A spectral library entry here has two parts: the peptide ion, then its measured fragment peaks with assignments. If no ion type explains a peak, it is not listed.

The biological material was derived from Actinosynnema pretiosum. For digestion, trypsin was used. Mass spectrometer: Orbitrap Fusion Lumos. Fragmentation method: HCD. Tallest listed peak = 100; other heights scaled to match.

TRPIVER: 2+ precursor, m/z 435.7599
468.289	100 <b4+>
175.119	75 <y1+>
355.205	63 <b3+>
567.357	47 <b5+>
516.313	32 <y4+>
440.293	21 <a4+>
696.399	16 <b6+>
539.363	15 <a5+>
287.134	14 <y2-NH3+>
327.210	14 <a3+>
158.092	13 <y1-NH3+>
385.244	9 <y6++>
112.087	8 <imm R-NH3>
403.229	8 <y3+>
386.202	7 <y3-NH3+>
304.160	7 <y2+>
102.055	7 <imm E>
668.408	6 <a6+>
229.117	6 <internal VE>
185.165	5 <internal IV-CO>
213.159	5 <internal IV>
499.288	4 <y4-NH3+>
Match probability: 95%